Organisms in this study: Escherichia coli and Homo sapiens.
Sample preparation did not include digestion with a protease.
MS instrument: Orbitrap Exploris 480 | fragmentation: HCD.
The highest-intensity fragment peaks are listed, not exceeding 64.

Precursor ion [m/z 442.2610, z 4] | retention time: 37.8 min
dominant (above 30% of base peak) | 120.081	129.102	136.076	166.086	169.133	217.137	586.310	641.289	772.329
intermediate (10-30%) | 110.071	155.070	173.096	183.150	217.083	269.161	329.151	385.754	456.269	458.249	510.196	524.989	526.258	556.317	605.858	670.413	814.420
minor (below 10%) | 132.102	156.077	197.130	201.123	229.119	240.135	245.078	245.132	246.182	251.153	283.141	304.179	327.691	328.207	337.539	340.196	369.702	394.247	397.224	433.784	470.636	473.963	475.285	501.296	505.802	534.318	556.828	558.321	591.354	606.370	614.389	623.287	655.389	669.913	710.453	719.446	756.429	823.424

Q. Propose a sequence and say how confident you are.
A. DEKKKGPKVTVKVYF, probability 99%

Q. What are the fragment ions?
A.
120.081  imm. F
136.076  imm. Y
166.086  y1
217.083  a2
245.078  b2
329.151  y2
337.539  b9 3+
456.269  b8 2+
505.802  b9 2+
534.318  b14 3+
556.317  y4
605.858  b11 2+
655.389  y5
669.913  b12 2+
670.413  b12 2+ isotope
719.446  b13 2+
756.429  y6
Apparently also in the isolation window: LMDEGAHL (2+, m/z 443.21): y1 132.102, b2 245.132, y2 269.161, y3 340.196, y4 397.224, y6 641.289, y7 772.329